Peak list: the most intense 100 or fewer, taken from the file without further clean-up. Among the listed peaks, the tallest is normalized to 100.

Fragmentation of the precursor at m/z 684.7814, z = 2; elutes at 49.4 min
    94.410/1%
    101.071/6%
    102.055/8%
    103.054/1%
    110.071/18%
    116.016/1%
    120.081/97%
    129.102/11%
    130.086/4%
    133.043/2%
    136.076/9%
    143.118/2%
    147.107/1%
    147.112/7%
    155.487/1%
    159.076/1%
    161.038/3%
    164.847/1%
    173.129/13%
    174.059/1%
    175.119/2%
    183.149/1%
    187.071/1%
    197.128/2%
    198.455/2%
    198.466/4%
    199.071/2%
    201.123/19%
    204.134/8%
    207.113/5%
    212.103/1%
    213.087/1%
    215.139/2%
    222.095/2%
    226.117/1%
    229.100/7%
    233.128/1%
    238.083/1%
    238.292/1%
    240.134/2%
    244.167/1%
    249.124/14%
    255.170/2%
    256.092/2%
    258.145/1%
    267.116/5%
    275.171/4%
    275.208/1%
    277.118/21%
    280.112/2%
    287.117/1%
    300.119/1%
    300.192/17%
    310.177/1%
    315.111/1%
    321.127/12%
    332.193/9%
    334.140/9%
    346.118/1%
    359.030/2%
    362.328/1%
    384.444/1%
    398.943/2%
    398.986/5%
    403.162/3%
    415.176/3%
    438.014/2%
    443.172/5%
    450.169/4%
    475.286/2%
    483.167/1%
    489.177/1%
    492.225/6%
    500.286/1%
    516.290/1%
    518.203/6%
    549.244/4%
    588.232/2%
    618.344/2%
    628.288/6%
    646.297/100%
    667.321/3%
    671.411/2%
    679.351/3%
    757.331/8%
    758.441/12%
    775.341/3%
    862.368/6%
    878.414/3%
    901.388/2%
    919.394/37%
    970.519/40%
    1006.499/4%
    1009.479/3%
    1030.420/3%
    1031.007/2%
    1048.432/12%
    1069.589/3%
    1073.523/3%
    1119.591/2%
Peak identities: 147.112 = y1; 204.134 = y2; 275.171 = y3; 332.193 = y4; 492.225 = y5; 549.244 = y6; 646.297 = y7; 775.341 = y8; 862.368 = y9; 919.394 = y10; 1048.432 = y11; 174.059 = b1; 321.127 = b2; 450.169 = b3; 129.102 = y1-18; 130.086 = y1-17; 258.145 = y3-17; 757.331 = y8-18; 901.388 = y10-18; 1030.420 = y11-18; 489.177 = b4-18; 159.076 = int EG-28; 187.071 = int EG; 249.124 = int FE-28; 277.118 = int FE; 315.111 = int PGC[Carbamidomethyl]; 334.140 = int FEG; 346.118 = int GC[Carbamidomethyl]GA; 443.172 = int PGC[Carbamidomethyl]GA; 102.055 = imm E; 120.081 = imm F; 133.043 = imm C(cam)
ID: [Acetyl]-MFEGSEPGC[Carbamidomethyl]GAGK (99%)
Mods: acetylation on the N-terminus and carbamidomethylation on C9 | Chemical formula: C56H85N15O21S2 | Calculated mass: 1367.5486 Da | Precursor mass error: -0.2 ppm | Matched intensity: 60% | Cleavages seen: 12 of 12 | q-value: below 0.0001 | Protein match: ATPase inhibitor-like protein trans-spliced (Q26549) | Position in protein: 1-13

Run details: Species: Schistosoma mansoni. Sample details: material: esophageal fragment; time: adult, 45 days after mouse infection. Proteolysis was carried out with trypsin.